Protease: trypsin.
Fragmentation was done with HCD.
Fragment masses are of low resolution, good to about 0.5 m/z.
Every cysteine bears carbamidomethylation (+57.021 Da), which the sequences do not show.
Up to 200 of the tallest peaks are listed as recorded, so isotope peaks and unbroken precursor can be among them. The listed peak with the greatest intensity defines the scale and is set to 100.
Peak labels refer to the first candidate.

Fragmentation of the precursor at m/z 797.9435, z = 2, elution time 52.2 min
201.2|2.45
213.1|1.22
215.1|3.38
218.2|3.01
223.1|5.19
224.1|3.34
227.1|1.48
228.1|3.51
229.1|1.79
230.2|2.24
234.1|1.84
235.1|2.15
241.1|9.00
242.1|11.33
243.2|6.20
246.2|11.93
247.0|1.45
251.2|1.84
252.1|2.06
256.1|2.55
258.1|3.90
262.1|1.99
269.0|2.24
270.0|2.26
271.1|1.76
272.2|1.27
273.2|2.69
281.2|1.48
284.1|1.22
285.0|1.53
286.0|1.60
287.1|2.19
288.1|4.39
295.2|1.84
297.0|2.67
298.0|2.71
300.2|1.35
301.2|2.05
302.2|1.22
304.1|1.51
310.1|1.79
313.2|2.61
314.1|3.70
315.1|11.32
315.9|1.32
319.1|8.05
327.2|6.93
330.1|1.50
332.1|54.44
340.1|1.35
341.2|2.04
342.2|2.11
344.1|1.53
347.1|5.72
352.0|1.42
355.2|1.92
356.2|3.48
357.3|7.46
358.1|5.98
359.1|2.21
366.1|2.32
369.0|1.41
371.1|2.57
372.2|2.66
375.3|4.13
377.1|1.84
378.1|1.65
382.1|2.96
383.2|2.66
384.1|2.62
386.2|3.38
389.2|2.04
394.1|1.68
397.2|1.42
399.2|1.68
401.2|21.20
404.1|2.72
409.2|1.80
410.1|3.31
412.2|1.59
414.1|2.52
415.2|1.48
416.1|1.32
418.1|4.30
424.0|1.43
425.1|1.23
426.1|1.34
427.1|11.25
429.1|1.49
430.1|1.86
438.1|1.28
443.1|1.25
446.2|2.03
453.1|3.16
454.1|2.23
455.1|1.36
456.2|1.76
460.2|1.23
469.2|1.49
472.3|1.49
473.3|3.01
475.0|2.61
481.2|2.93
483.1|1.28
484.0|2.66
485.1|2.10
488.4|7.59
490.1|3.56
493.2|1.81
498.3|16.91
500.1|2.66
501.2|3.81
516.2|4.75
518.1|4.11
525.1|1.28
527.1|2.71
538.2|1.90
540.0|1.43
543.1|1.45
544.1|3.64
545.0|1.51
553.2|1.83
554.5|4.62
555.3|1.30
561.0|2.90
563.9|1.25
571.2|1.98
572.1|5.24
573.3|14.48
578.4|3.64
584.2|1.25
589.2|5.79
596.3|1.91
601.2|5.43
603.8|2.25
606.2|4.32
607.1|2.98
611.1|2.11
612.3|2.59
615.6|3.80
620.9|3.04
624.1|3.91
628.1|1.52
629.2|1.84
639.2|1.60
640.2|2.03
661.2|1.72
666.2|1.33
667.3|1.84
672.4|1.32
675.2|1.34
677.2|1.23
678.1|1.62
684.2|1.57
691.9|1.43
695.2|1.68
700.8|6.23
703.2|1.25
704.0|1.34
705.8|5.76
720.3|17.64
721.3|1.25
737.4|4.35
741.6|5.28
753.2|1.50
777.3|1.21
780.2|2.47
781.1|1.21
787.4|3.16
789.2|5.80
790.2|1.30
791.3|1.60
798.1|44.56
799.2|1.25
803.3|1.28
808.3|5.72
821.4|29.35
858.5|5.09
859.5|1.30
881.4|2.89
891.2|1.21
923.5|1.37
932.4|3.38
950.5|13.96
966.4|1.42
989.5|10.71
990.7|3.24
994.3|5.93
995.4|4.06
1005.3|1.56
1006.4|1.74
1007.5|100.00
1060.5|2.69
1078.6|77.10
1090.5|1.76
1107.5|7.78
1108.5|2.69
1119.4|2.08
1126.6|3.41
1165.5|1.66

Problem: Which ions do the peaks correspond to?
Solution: [(246.2, "y2"), (375.3, "y3"), (787.4, "y6"), (858.5, "y7"), (989.5, "y8"), (1126.6, "y9"), (242.1, "b3"), (737.4, "b7"), (808.3, "b8"), (1107.5, "b10"), (228.1, "y2-H2O"), (589.2, "b6-NH3"), (720.3, "b7-NH3"), (327.2, "a4"), (578.4, "a6"), (721.3, "b7-NH3 M+1"), (859.5, "y7 M+1"), (990.7, "y8 M+1"), (1108.5, "b10 M+1")]

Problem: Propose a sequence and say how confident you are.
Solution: IAGINHMAWLLEVK
Certainty: secure

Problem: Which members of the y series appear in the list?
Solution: y2, y3, y6, y7, y8 and y9.

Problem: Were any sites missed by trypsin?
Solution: No missed sites.

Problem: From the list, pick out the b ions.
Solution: b3, b7, b8 and b10.